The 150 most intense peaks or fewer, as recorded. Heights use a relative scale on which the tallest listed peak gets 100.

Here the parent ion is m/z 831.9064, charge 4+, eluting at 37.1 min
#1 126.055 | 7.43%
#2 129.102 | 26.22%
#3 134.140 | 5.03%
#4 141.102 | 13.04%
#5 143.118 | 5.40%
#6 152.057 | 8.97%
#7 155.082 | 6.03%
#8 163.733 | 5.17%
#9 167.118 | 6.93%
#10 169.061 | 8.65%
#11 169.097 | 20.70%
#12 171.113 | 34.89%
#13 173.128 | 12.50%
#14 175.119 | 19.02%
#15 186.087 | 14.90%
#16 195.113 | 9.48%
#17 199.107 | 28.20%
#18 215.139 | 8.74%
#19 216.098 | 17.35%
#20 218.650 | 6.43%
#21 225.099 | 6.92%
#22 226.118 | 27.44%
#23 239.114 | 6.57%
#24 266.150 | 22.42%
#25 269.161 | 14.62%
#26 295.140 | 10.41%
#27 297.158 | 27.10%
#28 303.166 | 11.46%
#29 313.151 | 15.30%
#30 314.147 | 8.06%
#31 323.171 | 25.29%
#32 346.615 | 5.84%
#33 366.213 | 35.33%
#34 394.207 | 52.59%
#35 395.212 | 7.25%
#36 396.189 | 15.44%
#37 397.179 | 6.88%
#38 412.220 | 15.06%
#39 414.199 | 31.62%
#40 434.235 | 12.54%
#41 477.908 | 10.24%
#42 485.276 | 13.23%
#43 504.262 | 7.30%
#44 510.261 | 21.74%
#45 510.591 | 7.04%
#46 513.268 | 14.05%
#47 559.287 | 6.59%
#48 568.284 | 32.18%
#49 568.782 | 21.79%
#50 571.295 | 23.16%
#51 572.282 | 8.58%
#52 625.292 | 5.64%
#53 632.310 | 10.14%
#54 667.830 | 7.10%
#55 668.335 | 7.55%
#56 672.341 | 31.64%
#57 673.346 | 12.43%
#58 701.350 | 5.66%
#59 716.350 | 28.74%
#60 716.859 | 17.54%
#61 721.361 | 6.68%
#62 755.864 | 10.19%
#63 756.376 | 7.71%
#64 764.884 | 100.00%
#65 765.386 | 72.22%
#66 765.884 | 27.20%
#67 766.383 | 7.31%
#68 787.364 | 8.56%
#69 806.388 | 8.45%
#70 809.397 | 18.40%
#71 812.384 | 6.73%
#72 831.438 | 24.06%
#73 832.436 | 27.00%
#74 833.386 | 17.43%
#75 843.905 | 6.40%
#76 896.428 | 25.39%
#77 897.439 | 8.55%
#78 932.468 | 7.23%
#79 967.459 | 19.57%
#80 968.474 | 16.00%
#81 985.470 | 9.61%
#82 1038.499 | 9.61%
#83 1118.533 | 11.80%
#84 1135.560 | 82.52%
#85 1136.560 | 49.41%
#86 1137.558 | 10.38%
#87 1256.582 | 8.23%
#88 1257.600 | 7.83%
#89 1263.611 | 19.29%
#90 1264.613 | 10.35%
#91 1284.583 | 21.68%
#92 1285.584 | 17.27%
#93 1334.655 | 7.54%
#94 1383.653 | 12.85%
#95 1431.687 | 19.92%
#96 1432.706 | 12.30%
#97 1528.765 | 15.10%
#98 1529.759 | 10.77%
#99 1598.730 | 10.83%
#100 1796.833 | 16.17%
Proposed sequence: TPSQVSNDRPGSSLGQGQPPAGAPAASHTHTASR, 99%
Elemental formula: C136H218N48O50
Calculated monoisotopic mass: 3323.5991 Da
Mass error: -0.8 ppm
Share of listed intensity explained: 73%
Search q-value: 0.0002
Neutral mass: 3323.596 Da
Ions assigned: y16(2+) at 764.884; y11 at 1135.560; y16(2+) isotope at 765.386; internal QPPA at 394.207; y11 isotope at 1136.560; a2 at 171.113; y11(2+) at 568.284; y6 at 672.341; b4 at 414.199; y15(2+) at 716.350; b2 at 199.107; internal QP at 226.118; y16(2+) 2nd isotope at 765.884; y8 at 896.428; internal QPP at 323.171; y5 at 571.295; internal PPA at 266.150; y11(2+) isotope at 568.782; y16(3+) at 510.261; internal PA at 169.097; y15 at 1431.687; y9 at 967.459; y13 at 1263.611; y1 at 175.119; y7 at 809.397; internal SQ at 216.098; b18 at 1796.833; b4-H2O at 396.189; internal PSQ at 313.151; y16 at 1528.765; internal PSQV at 412.220; internal GQ at 186.087; b5 at 513.268; internal PA-CO at 141.102; y4 at 434.235; y6 isotope at 673.346; y11-NH3 at 1118.533; y16 isotope at 1529.759; internal PSQ-H2O at 295.140; y11 2nd isotope at 1137.558; y13 isotope at 1264.613; y15(3+) at 477.908; y16-H2O(2+) at 755.864; y13(2+) at 632.310; b9 at 985.470; y10 at 1038.499; internal PP at 195.113; y8 isotope at 897.439; b16(2+) at 806.388; internal QGQ at 314.147; y16-NH3(2+) at 756.376; y14(2+) isotope at 668.335; y14 at 1334.655; y16(2+) 3rd isotope at 766.383; internal QPPA isotope at 395.212; y14(2+) at 667.830; y16(3+) isotope at 510.591; internal PP-CO at 167.118; internal SH at 225.099; internal ASHT at 397.179; y11-H2O(2+) at 559.287; internal HT at 239.114; internal PG at 155.082

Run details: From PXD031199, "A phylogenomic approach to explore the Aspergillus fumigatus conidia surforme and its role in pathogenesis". The protease used was trypsin. These spectra were measured on Q Exactive HF.